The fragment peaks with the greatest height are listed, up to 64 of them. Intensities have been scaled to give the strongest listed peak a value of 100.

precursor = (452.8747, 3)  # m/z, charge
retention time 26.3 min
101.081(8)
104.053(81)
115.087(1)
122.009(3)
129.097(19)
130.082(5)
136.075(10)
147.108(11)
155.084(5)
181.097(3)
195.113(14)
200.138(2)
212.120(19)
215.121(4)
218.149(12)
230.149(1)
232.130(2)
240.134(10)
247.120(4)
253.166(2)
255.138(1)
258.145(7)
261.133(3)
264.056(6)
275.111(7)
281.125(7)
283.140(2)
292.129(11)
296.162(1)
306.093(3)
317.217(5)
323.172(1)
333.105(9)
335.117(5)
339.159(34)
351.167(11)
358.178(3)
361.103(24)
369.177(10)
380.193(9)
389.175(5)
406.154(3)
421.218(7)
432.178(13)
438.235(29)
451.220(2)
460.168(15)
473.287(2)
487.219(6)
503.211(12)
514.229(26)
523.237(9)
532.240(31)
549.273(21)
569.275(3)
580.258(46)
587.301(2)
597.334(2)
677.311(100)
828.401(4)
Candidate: KEYQMPGGC[Methylthio]VAK
Conf.: 99%
PTMs: methylthio (MMTS) blocking on C9; Mass error: -1.0 ppm; Observed mass: 1355.602 Da; Stretches of unproven order: K1-E2, Y3-M5, G8-C9, A11-K12
Identified fragments:
ion	m/z
y2	218.149
y3	317.217
y5	523.237
y6	580.258
y7	677.311
y7^2	339.159
b2	258.145
y2-H2O	200.138
b2-H2O	240.134
b4-NH3	532.240
a2	230.149
int(YQ)	292.129
int(GC[Methylthio]V)	306.093
int(PGGC[Methylthio])	361.103
int(PGGC[Methylthio]V)	460.168
immonium M	104.053
immonium Y	136.075

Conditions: The sample derives from Acipenser baerii. The enzyme used for digestion was trypsin. Spectra were acquired on Orbitrap Exploris 480.